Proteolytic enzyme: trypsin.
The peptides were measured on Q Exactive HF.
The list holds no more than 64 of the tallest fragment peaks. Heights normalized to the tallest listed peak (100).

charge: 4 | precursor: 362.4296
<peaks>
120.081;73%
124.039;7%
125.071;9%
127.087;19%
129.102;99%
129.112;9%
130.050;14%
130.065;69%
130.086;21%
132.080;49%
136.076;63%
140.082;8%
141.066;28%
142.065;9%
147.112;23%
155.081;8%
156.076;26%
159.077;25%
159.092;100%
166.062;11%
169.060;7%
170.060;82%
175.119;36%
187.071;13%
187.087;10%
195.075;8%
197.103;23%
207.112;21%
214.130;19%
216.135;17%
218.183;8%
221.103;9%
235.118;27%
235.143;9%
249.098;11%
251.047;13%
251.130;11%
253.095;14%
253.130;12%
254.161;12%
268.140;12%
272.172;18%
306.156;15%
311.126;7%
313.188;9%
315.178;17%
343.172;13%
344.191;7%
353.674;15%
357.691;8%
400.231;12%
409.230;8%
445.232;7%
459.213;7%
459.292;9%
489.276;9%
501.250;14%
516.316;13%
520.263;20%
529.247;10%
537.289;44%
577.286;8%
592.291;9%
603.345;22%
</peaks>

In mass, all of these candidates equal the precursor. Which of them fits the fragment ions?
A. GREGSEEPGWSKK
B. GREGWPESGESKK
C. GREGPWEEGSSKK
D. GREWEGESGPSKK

Answer: D (GREWEGESGPSKK).

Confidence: almost certain, 99%
Marked peaks: 129.102 -> y(1)-H2O | 129.112 -> immonium R | 130.086 -> y(1)-NH3 | 147.112 -> y(1) | 159.092 -> immonium W | 197.103 -> b(2)-NH3 | 214.130 -> b(2) | 313.188 -> internal PSK | 315.178 -> a(3) | 343.172 -> b(3) | 357.691 -> y(7)-H2O++ | 459.292 -> y(4) | 516.316 -> y(5) | 529.247 -> b(4) | 603.345 -> y(6)